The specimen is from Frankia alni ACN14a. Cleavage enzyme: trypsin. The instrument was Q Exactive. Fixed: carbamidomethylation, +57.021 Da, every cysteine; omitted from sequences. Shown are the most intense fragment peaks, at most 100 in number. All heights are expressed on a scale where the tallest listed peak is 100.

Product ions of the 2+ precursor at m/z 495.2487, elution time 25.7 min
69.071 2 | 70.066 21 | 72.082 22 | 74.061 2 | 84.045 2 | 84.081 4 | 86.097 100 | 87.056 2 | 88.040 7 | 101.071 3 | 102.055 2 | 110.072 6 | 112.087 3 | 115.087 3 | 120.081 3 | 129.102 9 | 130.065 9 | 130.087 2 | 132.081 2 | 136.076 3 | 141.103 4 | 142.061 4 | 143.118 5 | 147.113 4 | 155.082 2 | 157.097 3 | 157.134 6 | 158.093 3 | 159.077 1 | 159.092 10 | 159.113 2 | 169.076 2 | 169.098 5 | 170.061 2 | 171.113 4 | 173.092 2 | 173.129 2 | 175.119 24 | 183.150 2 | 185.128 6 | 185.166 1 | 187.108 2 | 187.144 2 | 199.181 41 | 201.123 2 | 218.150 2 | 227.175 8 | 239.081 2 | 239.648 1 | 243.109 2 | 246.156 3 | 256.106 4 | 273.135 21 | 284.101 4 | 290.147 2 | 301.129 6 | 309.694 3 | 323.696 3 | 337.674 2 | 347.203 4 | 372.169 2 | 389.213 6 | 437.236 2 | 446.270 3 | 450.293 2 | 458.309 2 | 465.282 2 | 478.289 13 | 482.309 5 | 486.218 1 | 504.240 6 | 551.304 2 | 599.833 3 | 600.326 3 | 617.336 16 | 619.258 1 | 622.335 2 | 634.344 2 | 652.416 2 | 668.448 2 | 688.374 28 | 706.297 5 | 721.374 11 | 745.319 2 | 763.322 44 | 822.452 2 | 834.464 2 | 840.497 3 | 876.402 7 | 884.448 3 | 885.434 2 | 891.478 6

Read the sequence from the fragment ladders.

The precursor at m/z 495.2487 with charge 2+ has a neutral mass of 988.483 Da.

Reading from the C-terminal end, the y series starts at water plus a proton (19.018):
y1 175.119: +156.101 = R
y2 290.147: +115.028 = D
y3 389.213: +99.066 = V
y4 504.240: +115.027 = D
y5 619.258: +115.018 = D
y6 706.297: +87.039 = S
y7 763.322: +57.025 = G
y8 876.402: +113.080 = L/I
MH+ exceeds the last y ion by 113.09, corresponding to L/I

We match the spectrum to ILGSDDVDR, calculated mass 988.483 Da. Caveat: nothing in these steps tells L from I.

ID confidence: 99%
Explained peaks: 175.119 [y1] | 290.147 [y2] | 389.213 [y3] | 504.240 [y4] | 619.258 [y5] | 706.297 [y6] | 763.322 [y7] | 876.402 [y8] | 227.175 [b2] | 158.093 [y1-NH3] | 301.129 [y5-H2O²⁺] | 745.319 [y7-H2O] | 199.181 [a2] | 143.118 [internal-LG-CO] | 171.113 [internal-LG] | 72.082 [V immonium] | 86.097 [L/I immonium] | 88.040 [D immonium] | 112.087 [R-NH3 immonium]